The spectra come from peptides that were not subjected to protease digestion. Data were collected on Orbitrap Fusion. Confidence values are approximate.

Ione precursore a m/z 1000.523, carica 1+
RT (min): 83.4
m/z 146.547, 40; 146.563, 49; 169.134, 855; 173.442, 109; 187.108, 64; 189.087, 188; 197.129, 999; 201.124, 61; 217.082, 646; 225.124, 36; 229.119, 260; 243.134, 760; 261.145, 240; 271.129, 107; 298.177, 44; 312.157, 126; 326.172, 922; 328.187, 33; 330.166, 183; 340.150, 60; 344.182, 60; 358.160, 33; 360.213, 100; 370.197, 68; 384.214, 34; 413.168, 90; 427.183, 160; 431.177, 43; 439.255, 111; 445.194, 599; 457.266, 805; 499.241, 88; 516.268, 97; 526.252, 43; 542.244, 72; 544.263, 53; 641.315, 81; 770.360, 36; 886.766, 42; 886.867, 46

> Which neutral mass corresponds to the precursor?
Computed: 999.516 Da. Method: (m/z − 1.00728) × 1.

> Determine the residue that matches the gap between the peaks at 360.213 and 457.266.
Difference 97.053, in line with proline (P) (residue mass 97.053).

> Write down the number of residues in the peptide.
9 residues long.

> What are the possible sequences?
1) SELDVPVEI - 99%

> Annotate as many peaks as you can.
y2 = 261.145; y3 = 360.213; y4 = 457.266; b2 = 217.082; b3 = 330.166; b4 = 445.194; b5 = 544.263; b6 = 641.315; y2-H2O = 243.134; y4-H2O = 439.255; b4-H2O = 427.183; b5-H2O = 526.252; a2 = 189.087; a5 = 516.268; int DVP = 312.157; int PVE = 326.172; int LDV = 328.187; int ELD-H2O = 340.150; int ELD = 358.160

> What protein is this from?
Protein strawberry notch homolog 1 (SBNO1, A3KN83), residues 911 to 919.

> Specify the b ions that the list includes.
b2, b3, b4, b5 and b6.